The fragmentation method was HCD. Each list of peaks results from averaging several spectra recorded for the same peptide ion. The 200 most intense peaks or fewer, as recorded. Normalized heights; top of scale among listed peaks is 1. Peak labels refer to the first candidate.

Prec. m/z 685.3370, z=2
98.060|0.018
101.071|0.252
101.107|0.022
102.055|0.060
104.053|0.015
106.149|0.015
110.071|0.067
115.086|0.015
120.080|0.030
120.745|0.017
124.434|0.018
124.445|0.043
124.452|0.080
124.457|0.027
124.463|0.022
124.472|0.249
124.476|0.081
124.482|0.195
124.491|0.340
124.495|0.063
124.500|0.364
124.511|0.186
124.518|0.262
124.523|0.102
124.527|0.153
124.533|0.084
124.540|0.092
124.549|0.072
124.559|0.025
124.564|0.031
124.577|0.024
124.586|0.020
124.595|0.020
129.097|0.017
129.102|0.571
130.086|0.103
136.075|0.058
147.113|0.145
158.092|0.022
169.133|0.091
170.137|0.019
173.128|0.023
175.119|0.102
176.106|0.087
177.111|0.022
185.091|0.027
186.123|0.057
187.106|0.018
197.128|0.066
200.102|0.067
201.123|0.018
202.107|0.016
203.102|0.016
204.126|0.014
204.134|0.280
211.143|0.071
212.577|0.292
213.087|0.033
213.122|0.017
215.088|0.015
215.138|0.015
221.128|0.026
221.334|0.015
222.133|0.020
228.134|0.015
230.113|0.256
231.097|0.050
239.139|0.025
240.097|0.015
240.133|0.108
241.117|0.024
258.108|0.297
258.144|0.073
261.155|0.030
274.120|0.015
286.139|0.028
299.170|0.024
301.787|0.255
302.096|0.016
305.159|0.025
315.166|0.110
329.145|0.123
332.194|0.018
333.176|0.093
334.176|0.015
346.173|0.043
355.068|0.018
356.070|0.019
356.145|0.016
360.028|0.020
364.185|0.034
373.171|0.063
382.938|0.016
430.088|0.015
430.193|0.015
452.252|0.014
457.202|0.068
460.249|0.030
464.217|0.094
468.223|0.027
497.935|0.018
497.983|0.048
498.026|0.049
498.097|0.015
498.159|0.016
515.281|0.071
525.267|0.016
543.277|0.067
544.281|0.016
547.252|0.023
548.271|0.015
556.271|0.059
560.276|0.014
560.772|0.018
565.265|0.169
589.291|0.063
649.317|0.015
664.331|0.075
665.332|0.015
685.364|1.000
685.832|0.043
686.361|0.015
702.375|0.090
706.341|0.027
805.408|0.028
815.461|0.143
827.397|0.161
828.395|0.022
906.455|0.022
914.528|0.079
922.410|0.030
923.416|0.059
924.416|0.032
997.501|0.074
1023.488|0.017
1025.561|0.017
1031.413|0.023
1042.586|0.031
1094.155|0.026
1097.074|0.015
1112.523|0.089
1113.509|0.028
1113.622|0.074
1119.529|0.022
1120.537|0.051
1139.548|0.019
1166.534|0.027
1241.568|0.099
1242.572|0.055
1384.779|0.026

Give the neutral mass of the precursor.
The neutral mass is 1368.659 Da, from (m/z − 1.00728) × 2.

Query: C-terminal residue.
Residue: lysine (K).

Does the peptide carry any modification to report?
None.

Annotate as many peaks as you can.
147.113 is y1, 204.134 is y2, 333.176 is y3, 464.217 is y4, 565.265 is y5, 664.331 is y6, 827.397 is y7, 997.501 is y9, 1112.523 is y10, 1241.568 is y11, 258.144 is b2, 373.171 is b3, 430.193 is b4, 543.277 is b5, 706.341 is b6, 805.408 is b7, 906.455 is b8, 1166.534 is b10, 129.102 is y1-H2O, 130.086 is y1-NH3, 186.123 is y2-H2O, 187.106 is y2-NH3, 315.166 is y3-H2O, 547.252 is y5-H2O, 240.133 is b2-H2O, 241.117 is b2-NH3, 356.145 is b3-NH3, 525.267 is b5-H2O, 101.107 is a1, 515.281 is a5, 286.139 is internal-DGI, 302.096 is internal-EDG, 334.176 is internal-GIY, 346.173 is internal-YVT-H2O, 364.185 is internal-YVT, 102.055 is E immonium, 104.053 is M immonium, 136.075 is Y immonium, 544.281 is b5 M+1, 665.332 is y6 M+1, 828.395 is y7 M+1, 1113.509 is y10 M+1, 1242.572 is y11 M+1

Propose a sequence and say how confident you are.
KEDGIYVTMEGK
Assignment confidence: 0.99
Other possibilities: none close

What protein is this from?
Dihydrolipoyl dehydrogenase (lpdA, P0A9P0), residues 244 to 255.

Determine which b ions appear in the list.
b2, b3, b4, b5, b6, b7, b8 and b10.